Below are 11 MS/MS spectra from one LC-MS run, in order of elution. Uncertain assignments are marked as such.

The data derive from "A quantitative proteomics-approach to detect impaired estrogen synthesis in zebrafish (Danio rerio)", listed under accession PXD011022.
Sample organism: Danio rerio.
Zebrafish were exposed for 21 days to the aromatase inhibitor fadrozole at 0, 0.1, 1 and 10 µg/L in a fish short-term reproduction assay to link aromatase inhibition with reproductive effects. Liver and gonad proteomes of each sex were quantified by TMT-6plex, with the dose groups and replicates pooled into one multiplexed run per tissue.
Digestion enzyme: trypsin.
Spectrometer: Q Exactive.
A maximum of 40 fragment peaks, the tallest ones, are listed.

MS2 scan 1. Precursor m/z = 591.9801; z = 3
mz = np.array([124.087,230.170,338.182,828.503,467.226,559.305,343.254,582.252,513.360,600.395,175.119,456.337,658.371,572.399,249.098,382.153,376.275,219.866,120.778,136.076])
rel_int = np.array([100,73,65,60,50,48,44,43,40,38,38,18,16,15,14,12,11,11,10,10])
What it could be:
  (+229.16)-LLGSLDIDHNQ(+0.98)YR | likely, 65%
  (+229.16)-LLGSLDIDHN(+0.98)QYR | unlikely, 20%
Observed mass: 1772.918 Da
Assignments, taking the likeliest candidate: [(230.17, "whole tag"), (338.18, "y2"), (828.50, "b6"), (467.23, "y3"), (343.25, "b1"), (513.36, "b3"), (600.40, "b4"), (175.12, "y1"), (456.34, "b2"), (572.40, "a4"), (136.08, "Imm-Y")]

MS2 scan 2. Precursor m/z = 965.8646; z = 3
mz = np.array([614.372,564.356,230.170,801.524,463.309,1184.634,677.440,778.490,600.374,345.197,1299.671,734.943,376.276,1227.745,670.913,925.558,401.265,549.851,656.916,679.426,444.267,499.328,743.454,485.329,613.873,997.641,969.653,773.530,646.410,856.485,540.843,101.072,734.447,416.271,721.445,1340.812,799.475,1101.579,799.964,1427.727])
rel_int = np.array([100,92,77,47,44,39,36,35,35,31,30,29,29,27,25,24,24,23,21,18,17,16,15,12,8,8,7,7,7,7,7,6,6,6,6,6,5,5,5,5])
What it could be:
  (+229.16)-DVK(+229.16)PVTEIQQN(+0.98)GSDFTITSK(+229.16) | confident, 98%
PTMs: a TMT 6/10/11-plex tag on the N-terminus, a TMT 6/10/11-plex tag on K3, deamidation on N11 and a TMT 6/10/11-plex tag on K20; Matched intensity: 85%; Observed mass: 2894.572 Da; Residues the ladder does not order: P4-V5, G12-D14
Assignments: [(614.37, "b7²⁺"), (564.36, "y3"), (230.17, "whole tag"), (801.52, "b3"), (463.31, "y2"), (1184.63, "y9"), (677.44, "y4"), (778.49, "y5"), (345.20, "b1"), (1299.67, "y10"), (734.94, "b9²⁺"), (376.28, "y1"), (1227.75, "b7"), (670.91, "b8²⁺"), (925.56, "y6"), (401.27, "b3²⁺"), (549.85, "b6²⁺"), (444.27, "b2"), (499.33, "b5²⁺"), (997.64, "b5"), (969.65, "a5"), (773.53, "a3"), (856.49, "b11²⁺"), (540.84, "b6-H2O²⁺"), (101.07, "Imm-Q"), (416.27, "a2"), (1340.81, "b8"), (1101.58, "b16-NH3²⁺"), (1427.73, "y11")]

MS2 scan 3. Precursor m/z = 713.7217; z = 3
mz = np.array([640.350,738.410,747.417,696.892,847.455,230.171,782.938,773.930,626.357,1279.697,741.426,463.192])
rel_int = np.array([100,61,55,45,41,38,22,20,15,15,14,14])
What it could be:
  (+229.16)-YK(+229.16)PESSEITAENIIS | probable, 90%
PTMs: a TMT 6/10/11-plex tag on the N-terminus and a TMT 6/10/11-plex tag on K2; Matched intensity: 90%; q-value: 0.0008; Observed mass: 2138.143 Da; Residues the ladder does not order: Y1-E7, N12-S15
Assignments: [(640.35, "b7²⁺"), (738.41, "b9-H2O²⁺"), (747.42, "b9²⁺"), (696.89, "b8²⁺"), (847.46, "b11²⁺"), (230.17, "whole tag"), (782.94, "b10²⁺"), (773.93, "b10-H2O²⁺"), (1279.70, "b7")]

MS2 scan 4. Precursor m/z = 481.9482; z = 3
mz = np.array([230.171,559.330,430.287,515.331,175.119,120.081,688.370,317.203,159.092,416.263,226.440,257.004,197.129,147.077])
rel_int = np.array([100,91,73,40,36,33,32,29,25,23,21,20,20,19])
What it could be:
  (+229.16)-SLEEQLVQLR | confident, 99%
PTMs: a TMT 6/10/11-plex tag on the N-terminus; Matched intensity: 75%; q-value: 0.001; Observed mass: 1442.823 Da; Residues the ladder does not order: Q5-L6, Q8-L9
Assignments: [(230.17, "whole tag"), (559.33, "b3"), (430.29, "b2"), (515.33, "y4"), (175.12, "y1"), (688.37, "b4"), (317.20, "b1"), (416.26, "y3")]

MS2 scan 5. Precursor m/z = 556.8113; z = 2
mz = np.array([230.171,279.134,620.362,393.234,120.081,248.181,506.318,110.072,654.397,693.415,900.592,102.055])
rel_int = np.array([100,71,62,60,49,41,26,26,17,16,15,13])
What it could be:
  (+229.16)-YINTLPY | probable, 95%
PTMs: a TMT 6/10/11-plex tag on the N-terminus; Matched intensity: 64%; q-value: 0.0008; Observed mass: 1111.608 Da; Residues the ladder does not order: T4-L5, P6-Y7
Assignments: [(230.17, "whole tag"), (279.13, "y2"), (620.36, "b3"), (393.23, "b1"), (506.32, "b2")]

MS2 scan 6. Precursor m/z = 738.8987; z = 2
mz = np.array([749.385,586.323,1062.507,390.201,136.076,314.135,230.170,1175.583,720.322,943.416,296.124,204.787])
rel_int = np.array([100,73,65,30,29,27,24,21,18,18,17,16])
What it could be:
  (+229.16)-C(+57.02)PVYPTDLVIA | confident, 99%
PTMs: a TMT 6/10/11-plex tag on the N-terminus and carbamidomethylation on C1; Matched intensity: 88%; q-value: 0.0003; Observed mass: 1475.783 Da; Residues the ladder does not order: P2-V3, P5-D7, V9-A11
Assignments: [(749.39, "b4"), (586.32, "b3"), (1062.51, "b7"), (390.20, "b1"), (136.08, "Imm-Y"), (314.14, "int(PTD)"), (230.17, "whole tag"), (1175.58, "b8"), (296.12, "int(PTD-H2O)")]

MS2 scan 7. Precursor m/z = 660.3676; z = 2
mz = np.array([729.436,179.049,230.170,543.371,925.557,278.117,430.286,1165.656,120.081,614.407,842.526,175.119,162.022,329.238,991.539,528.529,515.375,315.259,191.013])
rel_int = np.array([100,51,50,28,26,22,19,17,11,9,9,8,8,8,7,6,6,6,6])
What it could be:
  (+229.16)-ISLADITVVC(+57.02) | probable, 90%
PTMs: a TMT 6/10/11-plex tag on the N-terminus and carbamidomethylation on C10; Matched intensity: 82%; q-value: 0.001; Observed mass: 1318.721 Da; Residues the ladder does not order: I1-S2, T7-V8
Assignments: [(729.44, "b5"), (179.05, "y1"), (230.17, "whole tag"), (543.37, "b3"), (925.56, "b7-H2O"), (278.12, "y2"), (430.29, "b2"), (614.41, "b4"), (842.53, "b6"), (515.38, "a3"), (315.26, "a1")]

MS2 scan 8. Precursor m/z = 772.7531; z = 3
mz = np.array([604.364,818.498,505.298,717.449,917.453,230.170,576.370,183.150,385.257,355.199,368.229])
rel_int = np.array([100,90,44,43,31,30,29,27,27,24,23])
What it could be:
  (+229.16)-FQVITPLGSQVMDATNPIR | probable, 90%
PTMs: a TMT 6/10/11-plex tag on the N-terminus; Matched intensity: 94%; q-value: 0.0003; Observed mass: 2315.237 Da; Residues the ladder does not order: F1-Q2, P6-V11, M12-N16, P17-R19
Assignments: [(604.36, "b3"), (818.50, "b5"), (505.30, "b2"), (717.45, "b4"), (917.45, "y8"), (230.17, "whole tag"), (576.37, "a3"), (385.26, "y3"), (355.20, "int(PLGS)"), (368.23, "y3-NH3")]

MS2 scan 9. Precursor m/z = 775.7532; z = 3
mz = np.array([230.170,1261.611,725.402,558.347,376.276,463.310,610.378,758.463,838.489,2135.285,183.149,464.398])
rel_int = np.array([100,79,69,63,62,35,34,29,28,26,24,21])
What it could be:
  (+229.16)-SLQLSTDDGDLLLDFSK(+229.16) | confident, 99%
PTMs: a TMT 6/10/11-plex tag on the N-terminus and a TMT 6/10/11-plex tag on K17; Matched intensity: 88%; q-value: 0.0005; Observed mass: 2324.238 Da; Residues the ladder does not order: S1-Q3, L4-S5, T6-D10
Assignments: [(230.17, "whole tag"), (1261.61, "b10"), (725.40, "y4"), (558.35, "b3"), (376.28, "y1"), (463.31, "y2"), (610.38, "y3"), (758.46, "b5"), (838.49, "y5")]

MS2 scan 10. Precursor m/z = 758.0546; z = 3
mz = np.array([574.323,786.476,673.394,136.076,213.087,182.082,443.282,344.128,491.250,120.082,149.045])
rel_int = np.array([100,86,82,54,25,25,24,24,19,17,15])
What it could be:
  (+229.16)-NVMVIPDMYLNAGGVTVSY | probable, 90%
PTMs: a TMT 6/10/11-plex tag on the N-terminus; Matched intensity: 89%; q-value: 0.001; Observed mass: 2271.142 Da; Residues the ladder does not order: N1-V2, P6-S18
Assignments: [(574.32, "b3"), (786.48, "b5"), (673.39, "b4"), (136.08, "Imm-Y"), (213.09, "int(PD)"), (182.08, "y1"), (443.28, "b2"), (344.13, "int(PDM)")]

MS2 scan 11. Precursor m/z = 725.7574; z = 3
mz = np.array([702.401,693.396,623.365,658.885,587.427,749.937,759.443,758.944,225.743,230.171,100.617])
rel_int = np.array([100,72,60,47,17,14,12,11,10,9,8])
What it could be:
  (+229.16)-K(+229.16)PPTFTDASIIATELL | probable, 90%
PTMs: a TMT 6/10/11-plex tag on the N-terminus and a TMT 6/10/11-plex tag on K1; Matched intensity: 95%; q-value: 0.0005; Observed mass: 2174.250 Da; Residues the ladder does not order: P2-D7, I11-L16
Assignments: [(702.40, "b9²⁺"), (693.40, "b9-H2O²⁺"), (623.37, "b7²⁺"), (658.89, "b8²⁺"), (587.43, "b1"), (749.94, "b10-H2O²⁺"), (759.44, "b10²⁺ iso1"), (758.94, "b10²⁺"), (230.17, "whole tag")]